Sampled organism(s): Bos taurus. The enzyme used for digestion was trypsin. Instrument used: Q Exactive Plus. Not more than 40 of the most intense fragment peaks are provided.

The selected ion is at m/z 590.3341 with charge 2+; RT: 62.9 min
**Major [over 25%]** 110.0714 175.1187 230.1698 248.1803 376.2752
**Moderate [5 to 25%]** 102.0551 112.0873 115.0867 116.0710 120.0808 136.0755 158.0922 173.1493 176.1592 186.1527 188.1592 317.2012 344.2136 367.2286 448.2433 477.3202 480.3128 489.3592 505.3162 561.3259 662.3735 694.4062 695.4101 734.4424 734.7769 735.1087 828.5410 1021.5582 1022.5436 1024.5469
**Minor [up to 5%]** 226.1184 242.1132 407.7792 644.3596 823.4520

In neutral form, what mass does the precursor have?
By the relation M = (m/z − 1.00728) × 2, M is 1178.654 Da.

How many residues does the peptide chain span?
8 residues in total.

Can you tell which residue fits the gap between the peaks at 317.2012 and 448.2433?
The distance between the peaks is 131.0421, which fits the residue mass of methionine (M), 131.0405.

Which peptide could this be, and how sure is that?
[+229.1629]-SMLTITER
Probability correct: 98%

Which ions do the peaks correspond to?
E immonium = 102.0551, R-NH3 immonium = 112.0873, y1-NH3 = 158.0922, y1 = 175.1187, tag ion = 230.1698, b1 = 317.2012, b2 = 448.2433, b3 = 561.3259, b4-H2O = 644.3596, b4 = 662.3735

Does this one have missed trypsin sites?
Missed cleavages: none.

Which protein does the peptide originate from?
Ig mu chain C region (A0A3Q1M032), residues 231 to 238 (not unique: other genes encoding it, 1).